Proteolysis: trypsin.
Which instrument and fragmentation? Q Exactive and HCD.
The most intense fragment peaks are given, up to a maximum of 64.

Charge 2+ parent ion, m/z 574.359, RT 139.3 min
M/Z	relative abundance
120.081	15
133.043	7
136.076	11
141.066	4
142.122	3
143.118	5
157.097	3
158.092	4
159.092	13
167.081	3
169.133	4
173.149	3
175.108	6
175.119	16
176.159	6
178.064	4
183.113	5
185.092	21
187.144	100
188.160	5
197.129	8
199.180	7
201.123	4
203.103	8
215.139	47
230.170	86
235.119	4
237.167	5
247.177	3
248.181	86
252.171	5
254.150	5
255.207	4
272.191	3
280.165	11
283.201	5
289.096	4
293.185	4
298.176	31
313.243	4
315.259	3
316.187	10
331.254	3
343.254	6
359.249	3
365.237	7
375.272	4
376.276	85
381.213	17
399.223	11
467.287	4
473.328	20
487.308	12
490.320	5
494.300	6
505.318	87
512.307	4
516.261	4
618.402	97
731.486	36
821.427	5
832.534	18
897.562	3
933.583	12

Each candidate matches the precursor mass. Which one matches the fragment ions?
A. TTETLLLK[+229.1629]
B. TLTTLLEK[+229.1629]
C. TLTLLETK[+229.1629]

B, TLTTLLEK[+229.1629]. Matched fragment ions of the b and y series: 2 for A, 8 for B and 6 for C.

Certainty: secure
Peaks accounted for:
175.108,TT-CO internal
185.092,TT-H2O internal
187.144,a(2)
197.129,b(2)-H2O
203.103,TT internal
215.139,b(2)
230.170,intact tag
298.176,b(3)-H2O
316.187,b(3)
359.249,y(1)-NH3
376.276,y(1)
399.223,b(4)-H2O
487.308,y(2)-H2O
505.318,y(2)
512.307,b(5)-H2O
618.402,y(3)
731.486,y(4)
832.534,y(5)
933.583,y(6)